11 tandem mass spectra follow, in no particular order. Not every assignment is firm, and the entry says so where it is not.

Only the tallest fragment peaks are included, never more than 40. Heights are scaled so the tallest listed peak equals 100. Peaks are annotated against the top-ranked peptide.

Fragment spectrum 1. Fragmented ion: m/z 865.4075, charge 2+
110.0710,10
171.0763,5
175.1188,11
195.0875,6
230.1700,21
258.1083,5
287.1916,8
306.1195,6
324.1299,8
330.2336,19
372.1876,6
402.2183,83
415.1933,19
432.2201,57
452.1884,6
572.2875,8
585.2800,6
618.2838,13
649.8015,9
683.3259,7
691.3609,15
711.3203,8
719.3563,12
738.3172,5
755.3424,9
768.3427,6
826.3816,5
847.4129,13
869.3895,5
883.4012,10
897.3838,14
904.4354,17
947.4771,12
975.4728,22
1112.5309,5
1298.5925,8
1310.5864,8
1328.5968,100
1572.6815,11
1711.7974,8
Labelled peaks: 110.0710 -> imm. H | 171.0763 -> int. P[+15.9949]G | 175.1188 -> y1+ | 195.0875 -> int. HG | 230.1700 -> intact tag | 258.1083 -> int. P[+15.9949]GS | 287.1916 -> b1+ | 306.1195 -> int. HGE-H2O | 324.1299 -> int. HGE | 402.2183 -> b2+ | 415.1933 -> y4-NH3+ | 432.2201 -> y4+ | 572.2875 -> b4+ | 585.2800 -> b10++ | 618.2838 -> y6+ | 649.8015 -> b11++ | 691.3609 -> a5+ | 719.3563 -> b5+ | 738.3172 -> y7-NH3+ | 755.3424 -> y7+ | 826.3816 -> y8+ | 847.4129 -> b6+ | 883.4012 -> y9+ | 904.4354 -> b7+ | 947.4771 -> a8+ | 975.4728 -> b8+ | 1112.5309 -> b9+ | 1298.5925 -> b11+ | 1310.5864 -> y13-H2O+ | 1328.5968 -> y13+
Rank 1: [+229.1629]-GDP[+15.9949]GFQGAHGEP[+15.9949]GSR
Probability correct: 0.75

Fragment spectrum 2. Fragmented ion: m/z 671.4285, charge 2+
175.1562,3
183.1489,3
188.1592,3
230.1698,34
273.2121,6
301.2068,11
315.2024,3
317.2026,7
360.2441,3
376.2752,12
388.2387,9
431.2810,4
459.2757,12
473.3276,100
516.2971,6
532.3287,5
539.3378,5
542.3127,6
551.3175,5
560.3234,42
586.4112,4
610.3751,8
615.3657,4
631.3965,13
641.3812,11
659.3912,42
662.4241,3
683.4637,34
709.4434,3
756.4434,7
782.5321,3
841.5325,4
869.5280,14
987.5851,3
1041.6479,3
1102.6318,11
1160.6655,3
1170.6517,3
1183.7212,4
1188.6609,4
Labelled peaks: 230.1698 -> intact tag | 273.2121 -> a1+ | 301.2068 -> b1+ | 360.2441 -> a2+ | 376.2752 -> y1+ | 388.2387 -> b2+ | 431.2810 -> a3+ | 459.2757 -> b3+ | 473.3276 -> y2+ | 532.3287 -> a4+ | 542.3127 -> b4-H2O+ | 560.3234 -> b4+ | 586.4112 -> y3+ | 631.3965 -> a5+ | 641.3812 -> b5-H2O+ | 659.3912 -> b5+ | 662.4241 -> p-H2O++ | 683.4637 -> y4+ | 756.4434 -> b6+ | 782.5321 -> y5+ | 841.5325 -> a7+ | 869.5280 -> b7+ | 1041.6479 -> y8+
Rank 1: [+229.1629]-ASATVPIPK[+229.1629]
Probability correct: 0.99

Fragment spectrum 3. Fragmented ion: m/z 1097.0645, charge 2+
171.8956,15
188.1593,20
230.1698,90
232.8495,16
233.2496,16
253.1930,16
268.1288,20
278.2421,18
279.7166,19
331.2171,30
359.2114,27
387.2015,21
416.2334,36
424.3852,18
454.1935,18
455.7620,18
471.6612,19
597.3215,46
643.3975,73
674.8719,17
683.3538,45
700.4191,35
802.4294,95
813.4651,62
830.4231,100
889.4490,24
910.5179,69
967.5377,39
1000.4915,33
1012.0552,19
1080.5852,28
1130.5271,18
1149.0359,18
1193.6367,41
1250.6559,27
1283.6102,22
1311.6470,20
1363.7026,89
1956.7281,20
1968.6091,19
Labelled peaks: 230.1698 -> intact tag | 268.1288 -> int. GPP[+15.9949] | 331.2171 -> a1+ | 359.2114 -> b1+ | 416.2334 -> b2+ | 454.1935 -> int. P[+15.9949]GP[+15.9949]P[+15.9949]G | 597.3215 -> y10++ | 643.3975 -> y4+ | 683.3538 -> b5+ | 700.4191 -> y5+ | 802.4294 -> a6+ | 813.4651 -> y6+ | 830.4231 -> b6+ | 889.4490 -> y16++ | 910.5179 -> y7+ | 967.5377 -> y8+ | 1000.4915 -> b8+ | 1080.5852 -> y9+ | 1193.6367 -> y10+ | 1250.6559 -> y11+ | 1283.6102 -> b11+ | 1363.7026 -> y12+
Rank 1: [+229.1629]-EGPP[+15.9949]GFP[+15.9949]GP[+15.9949]P[+15.9949]GPP[+15.9949]GPP[+15.9949]GK[+229.1629]
Probability correct: 0.65

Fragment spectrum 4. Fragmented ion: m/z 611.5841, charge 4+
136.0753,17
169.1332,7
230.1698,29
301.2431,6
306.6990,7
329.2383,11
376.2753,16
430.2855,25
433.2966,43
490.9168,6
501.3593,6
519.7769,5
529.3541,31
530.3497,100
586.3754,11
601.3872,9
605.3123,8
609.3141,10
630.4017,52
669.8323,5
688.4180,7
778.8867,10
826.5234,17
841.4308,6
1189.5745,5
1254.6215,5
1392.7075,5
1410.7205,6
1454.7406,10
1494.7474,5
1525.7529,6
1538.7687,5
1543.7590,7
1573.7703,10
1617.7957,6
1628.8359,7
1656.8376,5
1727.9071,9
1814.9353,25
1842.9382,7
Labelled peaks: 136.0753 -> imm. Y | 230.1698 -> intact tag | 301.2431 -> a1+ | 329.2383 -> b1+ | 376.2753 -> y1+ | 430.2855 -> b2+ | 433.2966 -> y2+ | 501.3593 -> a3+ | 529.3541 -> b3+ | 530.3497 -> y3+ | 601.3872 -> y4+ | 630.4017 -> b4+ | 688.4180 -> y5+ | 826.5234 -> b6+ | 1254.6215 -> y11+ | 1454.7406 -> y13+ | 1617.7957 -> y14+ | 1628.8359 -> a14+ | 1656.8376 -> b14+ | 1814.9353 -> a16+ | 1842.9382 -> b16+
Rank 1: [+229.1629]-VTVTPVYTVGEGVSVSAPGK[+229.1629] plus a calcium ion in place of two protons (+37.947 Da), site not determined
Probability correct: 0.90

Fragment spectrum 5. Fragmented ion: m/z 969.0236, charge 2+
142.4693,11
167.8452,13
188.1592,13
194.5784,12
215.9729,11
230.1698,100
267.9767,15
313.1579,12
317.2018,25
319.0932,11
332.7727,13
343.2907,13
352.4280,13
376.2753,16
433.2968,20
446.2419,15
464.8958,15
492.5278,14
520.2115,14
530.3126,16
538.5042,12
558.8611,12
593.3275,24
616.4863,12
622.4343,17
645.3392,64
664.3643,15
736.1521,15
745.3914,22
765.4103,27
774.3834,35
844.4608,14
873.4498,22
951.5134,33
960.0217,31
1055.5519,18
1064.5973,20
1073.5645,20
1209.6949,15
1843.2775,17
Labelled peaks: 230.1698 -> intact tag | 317.2018 -> b1+ | 376.2753 -> y1+ | 433.2968 -> y2+ | 530.3126 -> b3+ | 593.3275 -> y3+ | 645.3392 -> b4+ | 664.3643 -> y4+ | 765.4103 -> y5+ | 774.3834 -> b5+ | 873.4498 -> b6+ | 951.5134 -> y7+ | 960.0217 -> p-H2O++ | 1055.5519 -> b8-H2O+ | 1064.5973 -> y8+ | 1073.5645 -> b8+
Rank 1: [+229.1629]-SVNDEVLSVTAC[+57.0215]GK[+229.1629]
Probability correct: 0.99

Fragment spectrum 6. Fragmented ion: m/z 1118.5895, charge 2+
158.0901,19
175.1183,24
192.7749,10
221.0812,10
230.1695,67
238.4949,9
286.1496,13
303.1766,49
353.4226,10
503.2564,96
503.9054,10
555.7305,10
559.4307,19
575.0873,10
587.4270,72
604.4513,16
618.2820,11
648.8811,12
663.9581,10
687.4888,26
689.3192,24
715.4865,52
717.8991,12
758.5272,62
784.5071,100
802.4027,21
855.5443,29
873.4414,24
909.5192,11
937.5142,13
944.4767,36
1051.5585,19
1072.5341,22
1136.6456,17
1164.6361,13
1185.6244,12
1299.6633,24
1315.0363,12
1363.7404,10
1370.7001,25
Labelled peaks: 158.0901 -> y1-NH3+ | 175.1183 -> y1+ | 230.1695 -> intact tag | 286.1496 -> y2-NH3+ | 303.1766 -> y2+ | 503.2564 -> y4+ | 559.4307 -> a1+ | 587.4270 -> b1+ | 618.2820 -> y5+ | 687.4888 -> a2+ | 689.3192 -> y6+ | 715.4865 -> b2+ | 802.4027 -> y7+ | 873.4414 -> y8+ | 909.5192 -> a4+ | 937.5142 -> b4+ | 944.4767 -> y9+ | 1051.5585 -> b5+ | 1072.5341 -> y10+ | 1136.6456 -> a6+ | 1164.6361 -> b6+ | 1185.6244 -> y11+ | 1299.6633 -> y12+ | 1363.7404 -> b8+ | 1370.7001 -> y13+
Rank 1: [+229.1629]-K[+229.1629]QC[+47.9847]ANLQAAIADAEQR
Probability correct: 0.90

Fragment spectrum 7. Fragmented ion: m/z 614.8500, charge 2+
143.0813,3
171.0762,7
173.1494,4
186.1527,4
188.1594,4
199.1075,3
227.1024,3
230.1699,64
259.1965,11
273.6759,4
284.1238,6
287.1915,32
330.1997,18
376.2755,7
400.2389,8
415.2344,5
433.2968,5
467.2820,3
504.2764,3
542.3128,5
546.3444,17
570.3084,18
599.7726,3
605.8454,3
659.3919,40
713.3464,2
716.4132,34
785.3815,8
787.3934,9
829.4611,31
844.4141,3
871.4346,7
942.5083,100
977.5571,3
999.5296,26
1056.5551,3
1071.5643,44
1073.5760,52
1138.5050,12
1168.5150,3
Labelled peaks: 143.0813 -> int. P[+15.9949]G-CO | 171.0762 -> int. P[+15.9949]G | 199.1075 -> int. P[+15.9949]P[+15.9949]-CO | 227.1024 -> int. P[+15.9949]P[+15.9949] | 230.1699 -> intact tag | 259.1965 -> a1+ | 284.1238 -> int. P[+15.9949]P[+15.9949]G | 287.1915 -> b1+ | 330.1997 -> y4++ | 376.2755 -> y1+ | 400.2389 -> b2+ | 415.2344 -> y6++ | 433.2968 -> y2+ | 542.3128 -> a4+ | 546.3444 -> y3+ | 570.3084 -> b4+ | 605.8454 -> p-H2O++ | 659.3919 -> y4+ | 716.4132 -> y5+ | 829.4611 -> y6+ | 942.5083 -> y7+
Rank 1: [+229.1629]-GP[+15.9949]P[+15.9949]GP[+15.9949]P[+15.9949]GK[+229.1629]
Probability correct: 0.90

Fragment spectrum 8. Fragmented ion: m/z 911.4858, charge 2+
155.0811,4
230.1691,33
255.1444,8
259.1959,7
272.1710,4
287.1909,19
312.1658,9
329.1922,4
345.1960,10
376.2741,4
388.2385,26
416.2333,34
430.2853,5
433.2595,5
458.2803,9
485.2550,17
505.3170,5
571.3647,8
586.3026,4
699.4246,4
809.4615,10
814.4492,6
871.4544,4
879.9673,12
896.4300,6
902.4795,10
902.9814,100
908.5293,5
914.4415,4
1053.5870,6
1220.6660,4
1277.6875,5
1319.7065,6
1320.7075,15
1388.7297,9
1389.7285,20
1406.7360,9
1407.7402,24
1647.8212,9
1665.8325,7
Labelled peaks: 155.0811 -> int. GP | 230.1691 -> intact tag | 255.1444 -> y2-NH3+ | 259.1959 -> a1+ | 272.1710 -> y2+ | 287.1909 -> b1+ | 312.1658 -> y3-NH3+ | 329.1922 -> y3+ | 388.2385 -> a2+ | 416.2333 -> b2+ | 586.3026 -> b4+ | 809.4615 -> y9+ | 896.4300 -> b8-H2O+ | 902.4795 -> p-H2O++ | 908.5293 -> y10+ | 914.4415 -> b8+ | 1388.7297 -> y16-H2O+ | 1406.7360 -> y16+
Rank 1: [+229.1629]-GEP[+15.9949]GP[+15.9949]AGSVGPVGAVGPR
Probability correct: 0.40

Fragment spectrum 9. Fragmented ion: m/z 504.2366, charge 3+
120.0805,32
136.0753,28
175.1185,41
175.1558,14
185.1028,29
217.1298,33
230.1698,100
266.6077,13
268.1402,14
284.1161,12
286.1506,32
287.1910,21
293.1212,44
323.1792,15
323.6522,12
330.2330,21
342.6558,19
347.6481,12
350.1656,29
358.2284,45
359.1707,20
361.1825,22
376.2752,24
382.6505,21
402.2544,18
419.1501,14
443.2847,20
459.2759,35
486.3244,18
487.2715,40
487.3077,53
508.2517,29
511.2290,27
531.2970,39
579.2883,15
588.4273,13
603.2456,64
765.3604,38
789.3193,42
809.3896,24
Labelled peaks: 120.0805 -> imm. F | 136.0753 -> imm. Y | 175.1185 -> y1+ | 230.1698 -> intact tag | 266.6077 -> y4++ | 293.1212 -> y5-H2O++ | 342.6558 -> y6-H2O++ | 402.2544 -> b2+ | 531.2970 -> b3+ | 603.2456 -> y5+ | 809.3896 -> b5+
Rank 1: [+229.1629]-TAEYDVAFGER, carrying an aluminium ion in place of three protons (+23.958 Da) at an undetermined site
Probability correct: 0.90

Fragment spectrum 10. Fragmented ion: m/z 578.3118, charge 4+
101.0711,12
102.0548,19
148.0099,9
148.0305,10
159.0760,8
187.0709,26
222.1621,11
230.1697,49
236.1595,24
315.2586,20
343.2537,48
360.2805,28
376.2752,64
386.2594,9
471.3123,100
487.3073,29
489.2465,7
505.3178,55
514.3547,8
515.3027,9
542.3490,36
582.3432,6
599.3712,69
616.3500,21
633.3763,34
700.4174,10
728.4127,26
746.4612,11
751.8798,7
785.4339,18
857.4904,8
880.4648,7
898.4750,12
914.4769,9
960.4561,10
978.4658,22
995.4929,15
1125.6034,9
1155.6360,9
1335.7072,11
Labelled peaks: no assignments
Rank 1: no peptide assigned

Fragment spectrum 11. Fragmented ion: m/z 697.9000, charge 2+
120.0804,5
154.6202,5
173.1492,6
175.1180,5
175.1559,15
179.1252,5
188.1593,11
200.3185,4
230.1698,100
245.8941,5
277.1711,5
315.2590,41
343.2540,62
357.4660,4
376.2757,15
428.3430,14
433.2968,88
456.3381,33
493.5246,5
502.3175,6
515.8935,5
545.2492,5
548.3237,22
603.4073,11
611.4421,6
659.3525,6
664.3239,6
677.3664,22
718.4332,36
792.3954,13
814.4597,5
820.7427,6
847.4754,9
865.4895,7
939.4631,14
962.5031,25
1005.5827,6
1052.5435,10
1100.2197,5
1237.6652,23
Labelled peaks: 120.0804 -> imm. F | 230.1698 -> intact tag | 315.2590 -> a1+ | 343.2540 -> b1+ | 376.2757 -> y1+ | 428.3430 -> a2+ | 433.2968 -> y2+ | 456.3381 -> b2+ | 548.3237 -> y3+ | 603.4073 -> b3+ | 659.3525 -> y4-H2O+ | 677.3664 -> y4+ | 718.4332 -> b4+ | 792.3954 -> y5+ | 847.4754 -> b5+ | 939.4631 -> y6+ | 962.5031 -> b6+ | 1052.5435 -> y7+
Rank 1: [+229.1629]-LIFDEN[+0.9840]GK[+229.1629]
Probability correct: 0.99

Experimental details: Organism: Mus musculus. Digest: trypsin. Instrument used: Orbitrap Fusion Lumos.